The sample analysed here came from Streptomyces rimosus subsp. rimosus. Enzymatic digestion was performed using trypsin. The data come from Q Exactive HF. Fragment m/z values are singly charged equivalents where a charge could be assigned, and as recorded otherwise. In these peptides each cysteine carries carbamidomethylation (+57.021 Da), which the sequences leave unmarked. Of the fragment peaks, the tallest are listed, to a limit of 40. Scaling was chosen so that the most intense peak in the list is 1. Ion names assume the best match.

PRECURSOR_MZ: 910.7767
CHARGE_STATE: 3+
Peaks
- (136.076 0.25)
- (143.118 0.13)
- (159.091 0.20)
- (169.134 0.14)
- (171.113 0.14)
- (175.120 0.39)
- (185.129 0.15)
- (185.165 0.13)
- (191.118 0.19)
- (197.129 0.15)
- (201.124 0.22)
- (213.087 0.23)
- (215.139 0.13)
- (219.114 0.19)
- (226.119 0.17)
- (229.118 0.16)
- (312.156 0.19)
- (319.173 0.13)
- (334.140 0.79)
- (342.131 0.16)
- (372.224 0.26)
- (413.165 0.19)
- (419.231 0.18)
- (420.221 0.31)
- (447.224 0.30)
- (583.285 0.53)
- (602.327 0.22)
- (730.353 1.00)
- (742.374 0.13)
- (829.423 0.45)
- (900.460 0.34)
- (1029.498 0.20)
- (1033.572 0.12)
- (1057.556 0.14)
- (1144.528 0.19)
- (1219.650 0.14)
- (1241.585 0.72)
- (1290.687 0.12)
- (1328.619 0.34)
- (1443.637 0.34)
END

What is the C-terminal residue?
It is arginine (R).

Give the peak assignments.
{"175.120": "y1", "319.173": "y3", "420.221": "y4", "583.285": "y5", "730.353": "y6", "829.423": "y7", "900.460": "y8", "1029.498": "y9", "1144.528": "y10", "1241.585": "y11", "1328.619": "y12", "1443.637": "y13", "219.114": "b2", "334.140": "b3", "447.224": "b4", "742.374": "b7-H2O", "191.118": "a2", "419.231": "a4", "143.118": "AV-CO internal", "171.113": "AV internal", "185.129": "IA internal", "197.129": "LT-H2O internal", "201.124": "DI-CO internal", "213.087": "PD internal", "215.139": "LT internal", "229.118": "DI internal", "342.131": "PDE internal", "413.165": "PDEA internal", "136.076": "imm. Y"}

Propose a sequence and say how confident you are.
AFDIIAEELTALDSPDEAVFYTSGR 99%

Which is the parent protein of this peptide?
Formate dehydrogenase H (fdhF, A0ABY3Z8J0), residues 142 to 166.

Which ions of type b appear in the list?
b2, b3 and b4.